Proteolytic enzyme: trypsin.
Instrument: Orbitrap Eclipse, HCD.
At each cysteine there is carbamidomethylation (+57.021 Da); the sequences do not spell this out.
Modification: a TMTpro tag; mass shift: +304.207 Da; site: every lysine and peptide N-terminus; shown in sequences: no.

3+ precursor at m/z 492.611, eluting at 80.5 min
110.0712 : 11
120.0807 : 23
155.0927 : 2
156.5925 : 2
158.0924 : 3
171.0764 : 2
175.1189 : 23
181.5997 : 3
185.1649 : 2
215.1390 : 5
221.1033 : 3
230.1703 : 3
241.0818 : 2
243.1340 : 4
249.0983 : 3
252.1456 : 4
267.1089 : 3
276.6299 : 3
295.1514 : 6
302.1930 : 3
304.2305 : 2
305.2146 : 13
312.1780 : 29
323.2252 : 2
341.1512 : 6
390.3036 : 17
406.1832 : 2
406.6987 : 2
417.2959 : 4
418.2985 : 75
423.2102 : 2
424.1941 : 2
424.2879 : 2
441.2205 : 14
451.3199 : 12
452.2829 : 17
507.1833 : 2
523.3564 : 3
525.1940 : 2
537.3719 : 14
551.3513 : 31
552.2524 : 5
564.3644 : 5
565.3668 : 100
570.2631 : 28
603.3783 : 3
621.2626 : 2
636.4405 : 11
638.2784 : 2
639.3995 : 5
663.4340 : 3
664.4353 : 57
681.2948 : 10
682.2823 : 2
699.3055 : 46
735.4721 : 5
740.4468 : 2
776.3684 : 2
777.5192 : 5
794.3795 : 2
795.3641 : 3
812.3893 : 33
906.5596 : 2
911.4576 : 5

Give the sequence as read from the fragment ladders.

The 3+ precursor at m/z 492.611 corresponds to a neutral mass of 1474.811 Da.

y ions: C-terminus first, starting mass water plus a proton (19.018):
y1 175.1189: +156.1011 = R
y2 312.1780: +137.0591 = H
y3 441.2205: +129.0425 = E
y4 570.2631: +129.0426 = E
y5 699.3055: +129.0424 = E
y6 812.3893: +113.0838 = L/I
y7 911.4576: +99.0683 = V
End of the y ladder to MH+: 564.36 = a gap that may be F + L/I, after taking off the terminal +304.21 (this step gives no order)

The b ions, taken from the N-terminus, build up from a proton (1.007):
b1 418.2985: +417.2912 = L/I with the terminal +304.21
b2 565.3668: +147.0683 = F
b3 664.4353: +99.0685 = V
b4 777.5192: +113.0839 = L/I
b5 906.5596: +129.0404 = E

The match is LFVLEEEHR (calculated mass 1474.810 Da). The ladders do not distinguish L from I.

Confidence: near certain
Peak identities: {"175.1189": "y(1)", "312.1780": "y(2)", "156.5925": "y(2)^2", "441.2205": "y(3)", "570.2631": "y(4)", "699.3055": "y(5)", "812.3893": "y(6)", "406.6987": "y(6)^2", "911.4576": "y(7)", "418.2985": "b(1)", "565.3668": "b(2)", "664.4353": "b(3)", "777.5192": "b(4)", "906.5596": "b(5)", "158.0924": "y(1)-NH3", "295.1514": "y(2)-NH3", "423.2102": "y(3)-H2O", "424.1941": "y(3)-NH3", "552.2524": "y(4)-H2O", "276.6299": "y(4)-H2O^2", "681.2948": "y(5)-H2O", "682.2823": "y(5)-NH3", "341.1512": "y(5)-H2O^2", "794.3795": "y(6)-H2O", "795.3641": "y(6)-NH3", "390.3036": "a(1)", "537.3719": "a(2)", "636.4405": "a(3)", "215.1390": "int. LE-CO", "243.1340": "int. LE", "249.0983": "int. EH-H2O", "267.1089": "int. EH", "525.1940": "int. EEEH", "110.0712": "immonium H", "120.0807": "immonium F", "305.2146": "cleaved tag"}